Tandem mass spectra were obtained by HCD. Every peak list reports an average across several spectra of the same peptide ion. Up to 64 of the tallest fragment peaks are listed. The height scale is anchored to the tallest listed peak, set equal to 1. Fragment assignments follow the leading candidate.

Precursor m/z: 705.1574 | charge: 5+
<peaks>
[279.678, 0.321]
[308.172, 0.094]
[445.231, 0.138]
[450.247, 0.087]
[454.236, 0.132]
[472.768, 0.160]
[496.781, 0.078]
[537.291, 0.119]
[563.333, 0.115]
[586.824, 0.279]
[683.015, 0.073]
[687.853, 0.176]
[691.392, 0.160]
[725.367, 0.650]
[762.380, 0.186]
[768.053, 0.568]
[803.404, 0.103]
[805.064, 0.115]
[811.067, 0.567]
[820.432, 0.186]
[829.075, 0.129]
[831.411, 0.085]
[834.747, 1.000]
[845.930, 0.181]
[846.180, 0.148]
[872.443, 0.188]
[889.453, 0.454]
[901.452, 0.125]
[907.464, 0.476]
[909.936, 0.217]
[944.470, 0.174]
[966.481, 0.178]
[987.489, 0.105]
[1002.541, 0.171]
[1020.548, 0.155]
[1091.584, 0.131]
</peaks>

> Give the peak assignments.
y4++ = 279.68; y8++ = 472.77; y9++ = 537.29; y10++ = 586.82; y12++ = 687.85; y15++ = 831.41; y20+++ = 725.37; y21+++ = 768.05; y22+++ = 811.07; y23+++ = 834.75; y24+++ = 872.44; y25+++ = 901.45; y26+++ = 944.47; b5 = 450.25; b6 = 563.33; b7 = 691.39; b8 = 820.43; b9 = 907.46; b9++ = 454.24; b10 = 1020.55; b11 = 1091.58; b8-NH3 = 803.40; b9-H2O = 889.45; b9-H2O++ = 445.23; b10-H2O = 1002.54; int. GLH = 308.17

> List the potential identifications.
AAGLHLQESIAEQGALRDASESDVEASLDRLNR
ID confidence: 99%

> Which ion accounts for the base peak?
At m/z 834.747 the ion is y23+++, which denotes the last 23 residues (AEQGALRDASESDVEASLDRLNR), charge 3+.

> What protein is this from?
Succinate dehydrogenase flavoprotein subunit (sdhA, P0AC41), residues 414 to 446.